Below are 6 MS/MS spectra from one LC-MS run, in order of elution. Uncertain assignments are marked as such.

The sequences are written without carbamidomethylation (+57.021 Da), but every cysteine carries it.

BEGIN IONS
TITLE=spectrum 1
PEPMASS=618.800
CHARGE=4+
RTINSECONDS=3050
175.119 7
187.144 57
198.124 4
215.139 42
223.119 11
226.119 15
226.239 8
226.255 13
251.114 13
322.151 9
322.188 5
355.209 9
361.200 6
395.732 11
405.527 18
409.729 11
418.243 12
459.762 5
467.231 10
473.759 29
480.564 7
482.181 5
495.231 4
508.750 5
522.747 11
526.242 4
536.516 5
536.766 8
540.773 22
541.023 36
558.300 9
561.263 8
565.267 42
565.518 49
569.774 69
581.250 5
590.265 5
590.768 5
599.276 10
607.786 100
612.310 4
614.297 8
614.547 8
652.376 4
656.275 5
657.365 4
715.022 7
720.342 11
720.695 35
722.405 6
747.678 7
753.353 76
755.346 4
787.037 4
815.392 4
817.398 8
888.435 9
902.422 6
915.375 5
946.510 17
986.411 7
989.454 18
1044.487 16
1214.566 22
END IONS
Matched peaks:
175.119: y1 +R
322.188: y2 +F
815.392: y6
902.422: y7 +S
989.454: y8 +S
495.231: y8^2
1214.566: y10 +PQ
607.786: y10^2
405.527: y10^3
720.342: y12^2 +PQ
480.564: y12^3
753.353: y19^3
565.267: y19^4
787.037: y20^3 +T
215.139: b2 +LT
599.276: y10-NH3^2
187.144: a2
614.297: precursor-H2O^4
614.547: precursor-NH3^4
198.124: PQ-CO internal
226.119: PQ internal
355.209: PTR internal
652.376: PTRPSL internal
565.518: y19^4+i
Putative peptide: LTPTRPSLS(+79.97)PQPQSSNQNHFR
Probability correct: 0.65
Not ruled out: LTPTRPS(+79.97)LSPQPQSSNQNHFR [0.20]

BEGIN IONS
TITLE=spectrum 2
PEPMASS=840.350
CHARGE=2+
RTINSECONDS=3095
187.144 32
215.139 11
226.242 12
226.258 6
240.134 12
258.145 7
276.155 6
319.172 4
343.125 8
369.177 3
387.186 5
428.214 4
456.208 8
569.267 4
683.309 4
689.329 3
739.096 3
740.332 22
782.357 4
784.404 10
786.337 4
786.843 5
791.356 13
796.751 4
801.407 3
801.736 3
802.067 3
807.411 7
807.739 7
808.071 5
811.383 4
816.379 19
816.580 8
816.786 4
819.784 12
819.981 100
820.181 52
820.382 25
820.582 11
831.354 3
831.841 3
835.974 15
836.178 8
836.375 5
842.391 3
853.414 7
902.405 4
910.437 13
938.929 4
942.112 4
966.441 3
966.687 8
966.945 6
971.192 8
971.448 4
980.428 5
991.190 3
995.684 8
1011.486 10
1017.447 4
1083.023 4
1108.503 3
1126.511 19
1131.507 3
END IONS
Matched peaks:
319.172: y3 +GSR
569.267: y5 +SY
683.309: y6 +N
740.332: y7 +G
853.414: y8 +I
910.437: y9 +G
1011.486: y10 +T
1126.511: y11 +D
1108.503: y11-H2O
343.125: b4-H3PO4
456.208: b5-H3PO4
842.391: b9-H3PO4
791.356: precursor-H3PO4^2
831.841: precursor-NH3^2
387.186: IDTG internal
Putative peptide: ASDS(+79.97)IDTGIGNSYGSR
Probability correct: 0.85
Not ruled out: AS(+79.97)DSIDTGIGNSYGSR [0.15]

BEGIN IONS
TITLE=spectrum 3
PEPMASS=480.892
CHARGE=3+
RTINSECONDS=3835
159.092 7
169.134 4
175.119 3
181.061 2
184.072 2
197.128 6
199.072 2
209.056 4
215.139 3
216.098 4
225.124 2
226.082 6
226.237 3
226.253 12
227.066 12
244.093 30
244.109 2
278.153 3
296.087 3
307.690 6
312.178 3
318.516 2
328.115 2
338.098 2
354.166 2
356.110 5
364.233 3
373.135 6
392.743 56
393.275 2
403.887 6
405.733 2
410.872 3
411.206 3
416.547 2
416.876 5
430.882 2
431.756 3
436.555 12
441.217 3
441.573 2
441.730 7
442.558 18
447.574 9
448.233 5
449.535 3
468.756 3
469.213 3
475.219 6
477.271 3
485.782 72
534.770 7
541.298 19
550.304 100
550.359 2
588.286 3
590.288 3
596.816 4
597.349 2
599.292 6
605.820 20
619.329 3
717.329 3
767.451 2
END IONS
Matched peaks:
175.119: y1 +R
441.730: y7^2
534.770: y8^2 +W
599.292: y9^2 +E
244.093: b2 +DQ
373.135: b3 +E
307.690: y5-H3PO4^2
364.233: y6-H3PO4^2
392.743: y7-H3PO4^2
485.782: y8-H3PO4^2
550.304: y9-H3PO4^2
590.288: y9-H2O^2
226.082: b2-H2O
227.066: b2-NH3
356.110: b3-NH3
216.098: a2
448.233: precursor-H3PO4^3
475.219: precursor-NH3^3
197.128: IT-H2O internal
215.139: IT internal
244.109: WG internal
159.092: W immonium
Putative peptide: DQEWGITRLS(+79.97)R
Probability correct: 0.75
Not ruled out: DQEWGIT(+79.97)RLSR [0.25]

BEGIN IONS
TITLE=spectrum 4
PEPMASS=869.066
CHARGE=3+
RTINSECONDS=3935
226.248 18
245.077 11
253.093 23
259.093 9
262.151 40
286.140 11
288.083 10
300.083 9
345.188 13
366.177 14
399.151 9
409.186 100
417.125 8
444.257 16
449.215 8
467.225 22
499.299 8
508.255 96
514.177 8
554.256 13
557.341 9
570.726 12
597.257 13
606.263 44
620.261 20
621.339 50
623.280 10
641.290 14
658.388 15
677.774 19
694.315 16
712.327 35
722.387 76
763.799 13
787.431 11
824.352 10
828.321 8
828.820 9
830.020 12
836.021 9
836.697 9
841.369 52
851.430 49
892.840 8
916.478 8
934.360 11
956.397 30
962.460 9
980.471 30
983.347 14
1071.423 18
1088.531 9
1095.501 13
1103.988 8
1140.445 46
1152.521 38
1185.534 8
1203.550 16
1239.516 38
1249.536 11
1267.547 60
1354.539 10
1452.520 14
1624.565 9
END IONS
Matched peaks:
499.299: y4
1185.534: y10
1103.988: y19^2
286.140: b3 +LGD
1267.547: y11-NH3
Putative peptide: LGDIGGDQYHQHVVAAY(+79.97)DSPQVR
Probability correct: 0.50
Not ruled out: LGDIGGDQYHQHVVAAYDS(+79.97)PQVR [0.10]

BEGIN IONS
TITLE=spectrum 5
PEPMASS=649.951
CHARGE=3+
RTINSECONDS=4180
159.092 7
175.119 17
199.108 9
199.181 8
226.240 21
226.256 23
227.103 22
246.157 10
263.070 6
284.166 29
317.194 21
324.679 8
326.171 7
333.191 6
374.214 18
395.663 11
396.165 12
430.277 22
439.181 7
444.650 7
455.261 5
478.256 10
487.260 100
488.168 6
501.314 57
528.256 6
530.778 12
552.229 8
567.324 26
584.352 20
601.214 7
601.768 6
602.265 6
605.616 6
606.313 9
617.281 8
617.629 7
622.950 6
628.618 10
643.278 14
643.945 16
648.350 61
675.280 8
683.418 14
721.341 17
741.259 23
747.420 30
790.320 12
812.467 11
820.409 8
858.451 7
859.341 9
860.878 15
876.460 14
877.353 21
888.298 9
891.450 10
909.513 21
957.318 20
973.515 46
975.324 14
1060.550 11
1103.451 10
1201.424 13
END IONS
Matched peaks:
175.119: y1 +R
246.157: y2 +A
317.194: y3 +A
430.277: y4 +L
501.314: y5 +A
648.350: y6 +M(+15.99)
324.679: y6^2
747.420: y7 +V
374.214: y7^2
876.460: y8 +E
973.515: y9 +P
487.260: y9^2
1060.550: y10 +S
530.778: y10^2
741.259: b6
888.298: b7 +M(+15.99)
444.650: b7^2
975.324: b8 +S
488.168: b8^2
1201.424: b10 +PE
601.214: b10^2
584.352: y6-CH4SO
683.418: y7-CH4SO
812.467: y8-CH4SO
858.451: y8-H2O
909.513: y9-CH4SO
455.261: y9-CH4SO^2
478.256: y9-H2O^2
199.108: b2-NH3
528.256: b5-H3PO4
643.278: b6-H3PO4
790.320: b7-H3PO4
395.663: b7-H3PO4^2
877.353: b8-H3PO4
957.318: b8-H2O
439.181: b8-H3PO4^2
1103.451: b10-H3PO4
552.229: b10-H3PO4^2
675.280: b12-H3PO4^2
628.618: precursor-CH4SO^3
643.945: precursor-H2O^3
227.103: PE internal
263.070: DM(+15.99) internal
326.171: PEV internal
159.092: W immonium
Putative peptide: KSGS(+79.97)WDM(+15.99)SPEVM(+15.99)ALAAR
Probability correct: 0.60
Not ruled out: KS(+79.97)GSWDM(+15.99)SPEVM(+15.99)ALAAR [0.35]

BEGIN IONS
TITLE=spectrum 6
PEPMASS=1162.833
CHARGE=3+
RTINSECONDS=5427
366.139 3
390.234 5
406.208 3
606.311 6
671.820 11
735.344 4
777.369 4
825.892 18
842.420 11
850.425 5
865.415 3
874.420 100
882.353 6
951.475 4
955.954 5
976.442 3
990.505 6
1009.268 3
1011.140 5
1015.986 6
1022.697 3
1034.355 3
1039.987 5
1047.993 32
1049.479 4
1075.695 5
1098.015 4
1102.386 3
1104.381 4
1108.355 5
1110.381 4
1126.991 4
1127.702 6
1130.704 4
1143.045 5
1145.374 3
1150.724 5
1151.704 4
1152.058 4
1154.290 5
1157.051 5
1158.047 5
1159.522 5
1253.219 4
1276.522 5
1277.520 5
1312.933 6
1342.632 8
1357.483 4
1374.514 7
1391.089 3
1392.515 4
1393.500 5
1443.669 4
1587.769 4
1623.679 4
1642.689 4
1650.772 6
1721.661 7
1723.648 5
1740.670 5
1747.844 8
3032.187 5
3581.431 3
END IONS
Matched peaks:
390.234: y4
850.425: y10
951.475: y11 +T
1342.632: y14 +PM(+15.99)F
671.820: y14^2
777.369: y16^2 +PN
1650.772: y17 +P
825.892: y17^2
1747.844: y18 +P
874.420: y18^2
955.954: y19^2 +Y
1047.993: y21^2 +PS
1392.515: b12
842.420: y18-CH4SO^2
865.415: y18-H2O^2
1374.514: b12-H2O
1721.661: b15-H2O
406.208: PPPN internal
Putative peptide: SM(+15.99)SGELY(+79.97)NNNSVPSYPPPNPM(+15.99)FTGSTSGASGVK
Probability correct: 0.50
Not ruled out: SM(+15.99)SGELYNNNS(+79.97)VPSYPPPNPM(+15.99)FTGSTSGASGVK [0.15]; S(+79.97)M(+15.99)SGELYNNNSVPSYPPPNPM(+15.99)FTGSTSGASGVK [0.15]; SM(+15.99)S(+79.97)GELYNNNSVPSYPPPNPM(+15.99)FTGSTSGASGVK [0.05]

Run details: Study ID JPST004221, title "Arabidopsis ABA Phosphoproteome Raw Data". This sample is of Arabidopsis thaliana origin. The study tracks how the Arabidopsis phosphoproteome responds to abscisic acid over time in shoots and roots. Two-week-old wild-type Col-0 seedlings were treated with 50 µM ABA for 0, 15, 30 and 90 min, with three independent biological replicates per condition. Sample conditions: strain: Col-0; genotype: wild type; material: root; treatment: abscisic acid (ABA); dose: 50 µM; time: 0 min; extract: phosphopeptide enrichment (HAMMOC). Proteolytic enzyme: trypsin. The instrument was Q Exactive, and the fragmentation method was HCD.